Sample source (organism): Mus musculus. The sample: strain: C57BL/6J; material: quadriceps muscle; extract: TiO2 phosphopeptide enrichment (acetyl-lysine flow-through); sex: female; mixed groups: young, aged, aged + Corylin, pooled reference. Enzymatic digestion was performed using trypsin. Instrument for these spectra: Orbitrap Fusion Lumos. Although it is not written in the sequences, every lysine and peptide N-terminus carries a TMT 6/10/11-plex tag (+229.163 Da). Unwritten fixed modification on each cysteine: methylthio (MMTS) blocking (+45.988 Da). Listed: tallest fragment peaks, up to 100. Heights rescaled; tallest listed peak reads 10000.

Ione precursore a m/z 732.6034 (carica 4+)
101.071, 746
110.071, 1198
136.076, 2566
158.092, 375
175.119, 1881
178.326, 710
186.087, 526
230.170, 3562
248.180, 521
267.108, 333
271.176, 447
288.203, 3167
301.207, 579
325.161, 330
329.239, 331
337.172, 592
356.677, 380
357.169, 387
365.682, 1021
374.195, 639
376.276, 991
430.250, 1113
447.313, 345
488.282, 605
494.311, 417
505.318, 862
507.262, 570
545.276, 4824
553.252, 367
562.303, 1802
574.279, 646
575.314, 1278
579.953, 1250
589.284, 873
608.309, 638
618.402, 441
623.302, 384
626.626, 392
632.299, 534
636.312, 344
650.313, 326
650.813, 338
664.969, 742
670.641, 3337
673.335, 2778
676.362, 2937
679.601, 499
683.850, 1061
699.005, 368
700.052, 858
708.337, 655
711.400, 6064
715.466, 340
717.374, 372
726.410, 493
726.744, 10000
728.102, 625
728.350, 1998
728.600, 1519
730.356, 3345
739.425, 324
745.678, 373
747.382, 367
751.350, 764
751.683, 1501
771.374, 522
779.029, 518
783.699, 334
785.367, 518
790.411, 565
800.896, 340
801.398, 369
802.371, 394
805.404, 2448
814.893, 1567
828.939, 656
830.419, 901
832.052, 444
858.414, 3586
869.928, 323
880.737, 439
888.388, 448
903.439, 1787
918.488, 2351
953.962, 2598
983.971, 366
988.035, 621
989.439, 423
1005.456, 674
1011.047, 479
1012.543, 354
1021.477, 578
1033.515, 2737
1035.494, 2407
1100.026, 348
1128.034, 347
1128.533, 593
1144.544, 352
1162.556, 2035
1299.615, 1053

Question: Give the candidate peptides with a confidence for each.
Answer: AEDQGQYTCKHEDLETSAELR 99%

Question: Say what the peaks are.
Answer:
ion	m/z
y1	175.12
y2	288.20
y4	488.28
y5	575.31
y6	676.36
y7	805.40
y8	918.49
y9	1033.52
y10	1162.56
y11	1299.62
y11++	650.31
y12++	828.94
y13++	903.44
y14++	953.96
y14+++	636.31
y15++	1035.49
y17++	1128.03
b1	301.21
b2	430.25
b3	545.28
b4	673.34
b5	730.36
b6	858.41
b7	1021.48
b10++	814.89
b11+++	589.28
b12+++	632.30
b13++	1005.46
b13+++	670.64
b14+++	708.34
b15+++	751.35
b19+++	880.74
y1-NH3	158.09
y2-NH3	271.18
y10-H2O	1144.54
a6	830.42
precursor-H2O++++	728.10
precursor-NH3++++	728.35
int. QG	186.09
int. HE	267.11
int. CK	507.26
int. TCK	608.31
int. YTCK	771.37
immonium Q	101.07
immonium H	110.07
immonium Y	136.08
whole tag	230.17
y11++ isotope	650.81
precursor-NH3++++ isotope	728.60
b15+++ isotope	751.68
y17++ isotope	1128.53

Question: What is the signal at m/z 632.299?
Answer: The peak at m/z 632.299 belongs to b12+++, i.e. the first 12 residues (AEDQGQYTCKHE), charge 3+.

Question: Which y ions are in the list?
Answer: y1, y2, y4, y5, y6, y7, y8, y9, y10, y11, y12, y13, y14, y15 and y17.